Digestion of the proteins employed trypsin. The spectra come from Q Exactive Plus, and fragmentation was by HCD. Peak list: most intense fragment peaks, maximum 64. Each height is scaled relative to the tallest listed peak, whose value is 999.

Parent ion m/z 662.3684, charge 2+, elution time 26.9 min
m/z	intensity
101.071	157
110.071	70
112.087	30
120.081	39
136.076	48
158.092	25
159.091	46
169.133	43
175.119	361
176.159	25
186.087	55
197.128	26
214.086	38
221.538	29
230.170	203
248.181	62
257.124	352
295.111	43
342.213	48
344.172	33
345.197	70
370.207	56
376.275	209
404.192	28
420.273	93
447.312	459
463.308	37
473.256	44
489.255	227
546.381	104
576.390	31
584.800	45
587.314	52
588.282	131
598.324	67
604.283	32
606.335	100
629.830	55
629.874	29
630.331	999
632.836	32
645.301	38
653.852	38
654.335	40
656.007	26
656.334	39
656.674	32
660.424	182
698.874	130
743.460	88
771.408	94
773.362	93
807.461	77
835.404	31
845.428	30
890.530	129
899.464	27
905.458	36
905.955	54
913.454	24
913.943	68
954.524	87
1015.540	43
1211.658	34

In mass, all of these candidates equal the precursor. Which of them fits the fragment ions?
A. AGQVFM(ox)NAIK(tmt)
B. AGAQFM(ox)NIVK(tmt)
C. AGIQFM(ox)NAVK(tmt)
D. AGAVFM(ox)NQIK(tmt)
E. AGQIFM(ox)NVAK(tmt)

E (AGQIFM(ox)NVAK(tmt)). The number of matched b and y ions is 2 for A, 1 for B, 6 for C, 1 for D and 8 for E.

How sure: 99%
Fragment ions:
y2: 447.312
b3: 257.124
y1: 376.275
cleaved tag: 230.170
y4: 660.424
a2: 101.071
y6-CH4SO: 890.530
y3: 546.381
y5-CH4SO: 743.460
y6: 954.524
y5: 807.461
b4: 370.207
a4: 342.213
immonium F: 120.081
prec-NH3^2: 653.852